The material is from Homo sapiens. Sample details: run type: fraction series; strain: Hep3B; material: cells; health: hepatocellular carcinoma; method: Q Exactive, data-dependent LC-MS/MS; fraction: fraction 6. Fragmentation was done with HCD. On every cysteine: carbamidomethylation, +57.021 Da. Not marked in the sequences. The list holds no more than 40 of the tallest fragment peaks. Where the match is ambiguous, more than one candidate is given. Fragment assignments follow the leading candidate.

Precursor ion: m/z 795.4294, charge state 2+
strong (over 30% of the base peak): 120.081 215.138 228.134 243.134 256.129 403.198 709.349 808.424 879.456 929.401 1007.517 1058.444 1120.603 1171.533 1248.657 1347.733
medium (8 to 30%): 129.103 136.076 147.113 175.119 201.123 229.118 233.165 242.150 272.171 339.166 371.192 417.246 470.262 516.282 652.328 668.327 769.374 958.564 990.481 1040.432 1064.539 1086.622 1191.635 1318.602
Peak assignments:
imm. Y 136.076
y1 175.119
int(EV-CO) 201.123
a2 215.138
int(VGA) 228.134
int(EV) 229.118
int(LQ) 242.150
b2 243.134
y3 417.246
b5 470.262
y5 709.349
y6 808.424
y7 879.456
y8-NH3 990.481
y8 1007.517
y9 1120.603
y10 1191.635
y11 1248.657
y12 1347.733
Top hit: LEVGALQAVYELER (prob. 0.99)
Formula: C71H116N18O23 | Monoisotopic mass: 1588.8461 Da | Explained intensity: 57% | Cleavages seen: 10 of 13 | Source protein: DNA-directed RNA polymerase I subunit RPA1 (POLR1A, O95602) | Protein's organism: Homo sapiens | Observed mass: 1588.844 Da